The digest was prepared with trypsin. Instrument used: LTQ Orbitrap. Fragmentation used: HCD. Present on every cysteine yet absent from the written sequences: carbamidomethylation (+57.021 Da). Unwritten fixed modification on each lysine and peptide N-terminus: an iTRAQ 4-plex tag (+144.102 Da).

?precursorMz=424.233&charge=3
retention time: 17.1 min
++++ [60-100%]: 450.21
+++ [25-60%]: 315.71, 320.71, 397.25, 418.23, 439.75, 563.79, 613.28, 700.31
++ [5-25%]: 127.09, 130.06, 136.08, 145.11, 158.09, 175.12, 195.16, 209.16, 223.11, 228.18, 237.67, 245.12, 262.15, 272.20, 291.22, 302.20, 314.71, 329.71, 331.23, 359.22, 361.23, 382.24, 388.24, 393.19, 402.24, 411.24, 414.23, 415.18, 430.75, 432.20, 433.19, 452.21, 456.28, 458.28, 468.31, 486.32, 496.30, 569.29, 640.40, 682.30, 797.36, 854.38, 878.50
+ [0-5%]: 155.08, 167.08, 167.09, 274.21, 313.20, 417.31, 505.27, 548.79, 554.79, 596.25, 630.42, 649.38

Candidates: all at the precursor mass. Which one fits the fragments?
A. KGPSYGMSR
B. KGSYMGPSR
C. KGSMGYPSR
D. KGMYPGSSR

A (KGPSYGMSR).

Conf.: 99%
Annotation: 127.09 is GP-CO internal, 136.08 is Y immonium, 145.11 is cleaved tag, 155.08 is GP internal, 158.09 is y(1)-NH3, 175.12 is y(1), 209.16 is b(1)++, 237.67 is b(2)++, 245.12 is y(2)-NH3, 262.15 is y(2), 320.71 is b(4)-H2O++, 329.71 is b(4)++, 393.19 is y(3), 402.24 is b(5)-H2O++, 411.24 is b(5)++, 417.31 is b(1), 418.23 is p-H2O+++, 430.75 is b(6)-H2O++, 432.20 is y(4)-H2O, 433.19 is y(4)-NH3, 439.75 is b(6)++, 450.21 is y(4), 505.27 is b(7)++, 548.79 is b(8)++, 596.25 is y(5)-NH3, 613.28 is y(5), 640.40 is b(4)-H2O, 682.30 is y(6)-H2O, 700.31 is y(6), 797.36 is y(7), 854.38 is y(8), 878.50 is b(6)